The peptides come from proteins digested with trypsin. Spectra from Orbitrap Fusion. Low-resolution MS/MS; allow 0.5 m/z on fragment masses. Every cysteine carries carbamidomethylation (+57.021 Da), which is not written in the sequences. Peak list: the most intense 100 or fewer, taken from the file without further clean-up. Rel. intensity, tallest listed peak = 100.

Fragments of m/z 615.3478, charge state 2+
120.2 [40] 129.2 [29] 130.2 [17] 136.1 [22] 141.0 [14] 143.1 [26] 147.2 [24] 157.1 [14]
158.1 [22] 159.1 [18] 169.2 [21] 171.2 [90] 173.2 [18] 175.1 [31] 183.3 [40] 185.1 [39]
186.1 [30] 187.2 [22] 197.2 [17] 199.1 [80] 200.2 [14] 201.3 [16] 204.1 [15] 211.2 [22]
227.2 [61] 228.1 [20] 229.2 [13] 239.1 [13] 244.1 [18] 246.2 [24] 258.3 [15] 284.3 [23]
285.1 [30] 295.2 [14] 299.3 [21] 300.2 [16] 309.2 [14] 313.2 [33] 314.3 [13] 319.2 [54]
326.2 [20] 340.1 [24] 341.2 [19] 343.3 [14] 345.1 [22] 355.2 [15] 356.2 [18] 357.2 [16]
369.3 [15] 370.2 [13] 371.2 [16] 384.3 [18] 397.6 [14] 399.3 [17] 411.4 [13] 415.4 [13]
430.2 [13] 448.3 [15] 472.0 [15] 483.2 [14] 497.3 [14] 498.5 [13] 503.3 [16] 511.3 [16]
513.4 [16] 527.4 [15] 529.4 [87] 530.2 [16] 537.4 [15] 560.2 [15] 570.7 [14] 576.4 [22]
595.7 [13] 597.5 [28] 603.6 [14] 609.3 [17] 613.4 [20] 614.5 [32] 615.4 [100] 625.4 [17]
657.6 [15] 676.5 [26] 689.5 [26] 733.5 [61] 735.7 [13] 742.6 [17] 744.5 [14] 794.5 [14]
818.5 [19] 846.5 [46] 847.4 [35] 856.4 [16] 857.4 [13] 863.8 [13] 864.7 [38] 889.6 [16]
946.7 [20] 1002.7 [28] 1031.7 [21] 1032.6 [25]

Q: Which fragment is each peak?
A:
171.2	a2
529.4	y5
199.1	b2
733.5	y7
319.2	y3
846.5	y8
120.2	imm(F)
313.2	b3
285.1	a3
129.2	y1-H2O
676.5	y6
147.2	y1
1031.7	y10
384.3	b4
530.2	y5 isotope
511.3	y5-H2O
204.1	y2
537.4	b6-NH3
295.2	b3-H2O
497.3	b5

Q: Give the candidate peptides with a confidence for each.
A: VVNALGFPIDGK [almost certain, 99%]